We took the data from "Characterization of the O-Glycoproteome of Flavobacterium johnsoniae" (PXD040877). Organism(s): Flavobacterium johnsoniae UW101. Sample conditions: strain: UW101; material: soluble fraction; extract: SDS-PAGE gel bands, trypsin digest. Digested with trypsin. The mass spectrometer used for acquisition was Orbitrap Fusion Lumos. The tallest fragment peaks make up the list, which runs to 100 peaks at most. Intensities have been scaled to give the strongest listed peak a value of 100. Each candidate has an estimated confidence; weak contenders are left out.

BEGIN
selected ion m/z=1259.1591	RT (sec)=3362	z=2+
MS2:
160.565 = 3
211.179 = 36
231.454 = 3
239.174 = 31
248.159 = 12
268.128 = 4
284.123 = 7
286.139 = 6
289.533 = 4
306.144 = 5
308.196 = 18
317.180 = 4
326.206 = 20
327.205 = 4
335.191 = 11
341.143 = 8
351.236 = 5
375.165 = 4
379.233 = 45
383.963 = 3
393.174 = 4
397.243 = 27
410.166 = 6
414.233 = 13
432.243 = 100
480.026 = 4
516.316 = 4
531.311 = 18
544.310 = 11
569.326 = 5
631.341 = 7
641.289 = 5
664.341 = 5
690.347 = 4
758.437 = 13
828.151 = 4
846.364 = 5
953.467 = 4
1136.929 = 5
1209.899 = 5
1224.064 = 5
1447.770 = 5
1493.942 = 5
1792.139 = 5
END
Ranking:
- [Delta:H(2)C(2)]-VISAFSGPADVNSFDLINIVPSTK	0.40
Precursor neutral mass: 2516.304 Da
Ion assignments:
248.16	y2
335.19	y3
432.24	y4
531.31	y5
758.44	y7
1447.77	y13
239.17	b2
326.21	b3
397.24	b4
544.31	b5
631.34	b6
317.18	y3-H2O
414.23	y4-H2O
308.20	b3-H2O
379.23	b4-H2O
953.47	b10-H2O
211.18	a2
516.32	a5
284.12	internal PAD
286.14	internal ADV
306.14	internal SAF
341.14	internal GPAD
393.17	internal SAFS